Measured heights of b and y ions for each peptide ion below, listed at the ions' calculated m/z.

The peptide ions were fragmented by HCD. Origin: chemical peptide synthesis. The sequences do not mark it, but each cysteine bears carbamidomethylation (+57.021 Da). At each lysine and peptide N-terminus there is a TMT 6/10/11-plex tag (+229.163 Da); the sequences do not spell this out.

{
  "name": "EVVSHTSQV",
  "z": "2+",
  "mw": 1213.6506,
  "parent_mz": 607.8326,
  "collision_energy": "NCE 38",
  "mz_array": [246.145, 359.213, 391.224, 441.748, 458.281, 485.264, 549.293, 557.350, 644.382, 781.441, 882.488],
  "intensity_array": [8, 15, 53, 60, 24, 19, 21, 43, 100, 28, 6],
  "assignment": ["y2", "b1", "b5²⁺", "b6²⁺", "b2", "b7²⁺", "b8²⁺", "b3", "b4", "b5", "b6"]
}

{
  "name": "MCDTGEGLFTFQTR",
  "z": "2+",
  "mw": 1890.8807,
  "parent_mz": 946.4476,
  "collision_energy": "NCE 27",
  "mz_array": [175.119, 276.167, 361.211, 404.225, 521.241, 551.294, 636.268, 652.341, 737.316, 794.337, 799.410, 912.494, 923.380, 969.515, 980.401, 1093.486, 1098.558, 1155.579, 1240.554, 1256.627, 1371.654, 1488.670, 1531.685, 1616.729],
  "intensity_array": [22, 6, 34, 6, 12, 7, 100, 9, 10, 4, 9, 3, 27, 27, 10, 14, 2, 7, 9, 34, 3, 2, 9, 1],
  "assignment": ["y1", "y2", "b1", "y3", "b2", "y4", "b3", "y5", "b4", "b5", "y6", "y7", "b6", "y8", "b7", "b8", "y9", "y10", "b9", "y11", "y12", "b11", "y13", "b12"]
}

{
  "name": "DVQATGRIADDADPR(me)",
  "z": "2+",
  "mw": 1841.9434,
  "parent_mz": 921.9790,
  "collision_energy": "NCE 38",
  "mz_array": [189.135, 286.187, 345.197, 444.266, 572.324, 628.843, 643.361, 744.409, 779.389, 957.531, 1256.680, 1371.707, 1557.771],
  "intensity_array": [16, 100, 2, 1, 14, 1, 11, 9, 3, 1, 6, 7, 20],
  "assignment": ["y1", "y2", "b1", "b2", "b3", "b10²⁺", "b4", "b5", "b13²⁺", "b7", "b10", "b11", "b13"]
}

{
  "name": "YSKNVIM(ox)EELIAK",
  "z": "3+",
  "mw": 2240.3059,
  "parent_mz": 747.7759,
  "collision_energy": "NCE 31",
  "mz_array": [280.702, 376.276, 393.234, 419.265, 447.313, 476.287, 480.266, 525.821, 539.804, 560.397, 582.363, 655.881, 673.481, 784.923, 802.524, 837.523, 841.465, 881.531, 898.007, 925.047, 931.566, 933.526, 951.566, 1050.635, 1078.602, 1163.719, 1191.686, 1290.754, 1404.797, 1568.839],
  "intensity_array": [1, 41, 10, 6, 100, 15, 3, 64, 2, 78, 91, 33, 51, 89, 28, 2, 92, 3, 51, 11, 25, 18, 4, 8, 19, 10, 8, 2, 2, 1],
  "assignment": ["y3²⁺", "y1", "b1", "b3²⁺", "y2", "b4²⁺", "b2", "b5²⁺", "y7²⁺", "y3", "b6²⁺", "b7²⁺", "y4", "b9²⁺", "y5", "b3", "b10²⁺", "y11²⁺", "b11²⁺", "y12²⁺", "y6", "b12²⁺", "b4", "b5", "y7", "b6", "y8", "y9", "y10", "b9"]
}

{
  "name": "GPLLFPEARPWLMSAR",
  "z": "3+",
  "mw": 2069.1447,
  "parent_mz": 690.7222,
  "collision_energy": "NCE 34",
  "mz_array": [175.119, 246.156, 287.192, 333.188, 430.726, 464.229, 497.328, 508.777, 544.295, 577.313, 605.861, 610.413, 657.343, 730.877, 747.427, 757.481, 763.392, 787.419, 803.969, 860.445, 869.489, 892.487, 913.005, 948.524, 983.576],
  "intensity_array": [20, 1, 11, 2, 5, 2, 12, 1, 100, 3, 21, 28, 5, 4, 2, 19, 1, 2, 4, 18, 4, 8, 5, 7, 14],
  "assignment": ["y1", "y2", "b1", "y3", "y7²⁺", "y4", "b3", "y8²⁺", "y9²⁺", "y5", "b9²⁺", "b4", "y11²⁺", "y12²⁺", "b11²⁺", "b5", "y6", "y13²⁺", "b12²⁺", "y7", "b13²⁺", "y15²⁺", "b14²⁺", "b15²⁺", "b7"]
}

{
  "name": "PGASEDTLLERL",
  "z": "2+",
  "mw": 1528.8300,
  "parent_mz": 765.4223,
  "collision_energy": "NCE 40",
  "mz_array": [132.102, 288.203, 384.244, 417.246, 455.282, 530.330, 542.314, 643.414, 671.356, 744.461, 786.383, 887.431, 1000.515, 1075.563, 1113.599],
  "intensity_array": [10, 79, 39, 17, 44, 30, 29, 11, 17, 84, 100, 53, 27, 5, 5],
  "assignment": ["y1", "y2", "b2", "y3", "b3", "y4", "b4", "y5", "b5", "y6", "b6", "b7", "b8", "y9", "b9"]
}